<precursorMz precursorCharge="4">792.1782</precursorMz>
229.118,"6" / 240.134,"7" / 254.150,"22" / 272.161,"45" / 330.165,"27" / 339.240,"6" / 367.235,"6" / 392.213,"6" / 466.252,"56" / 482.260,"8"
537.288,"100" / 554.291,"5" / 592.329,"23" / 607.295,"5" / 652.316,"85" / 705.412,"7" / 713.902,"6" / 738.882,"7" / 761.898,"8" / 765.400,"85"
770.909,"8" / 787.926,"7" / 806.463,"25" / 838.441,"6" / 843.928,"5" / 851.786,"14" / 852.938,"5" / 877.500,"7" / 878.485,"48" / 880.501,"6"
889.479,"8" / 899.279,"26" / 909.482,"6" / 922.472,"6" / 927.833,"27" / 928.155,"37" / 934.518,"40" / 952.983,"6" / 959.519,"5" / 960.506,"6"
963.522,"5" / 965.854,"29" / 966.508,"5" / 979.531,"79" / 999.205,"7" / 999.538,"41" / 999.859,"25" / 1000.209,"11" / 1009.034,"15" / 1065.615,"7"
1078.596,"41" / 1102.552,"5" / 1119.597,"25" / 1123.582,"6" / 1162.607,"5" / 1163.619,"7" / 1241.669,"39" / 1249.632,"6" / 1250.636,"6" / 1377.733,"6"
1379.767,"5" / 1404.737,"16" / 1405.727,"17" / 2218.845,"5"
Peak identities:
y4: 466.25
y5: 537.29
y6: 652.32
y7: 765.40
y8: 878.49
y9: 979.53
y10: 1078.60
y11: 1241.67
y12: 1404.74
y13++: 787.93
y21+++: 851.79
y22+++: 889.48
y25+++: 999.21
b3: 272.16
b9: 999.54
b3-H2O: 254.15
b4-H2O: 367.24
b5-H2O: 482.26
int ID: 229.12
int TID: 330.17
Suggested sequence: GITIDISLWKFETSK(+42.01)YYVTIIDAPGHR (80%); else GITIDISLWK(+42.01)FETSKYYVTIIDAPGHR (10%)
Positional isomers that this scan does not fully resolve.

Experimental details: This sample is of Homo sapiens origin. Recorded for this sample: material: cells; genotype: EGFR T1041A; extract: EGFR immunoprecipitate; method: AP-MS, Q Exactive. Enzymatic digestion was performed using trypsin. Spectra were acquired by HCD fragmentation.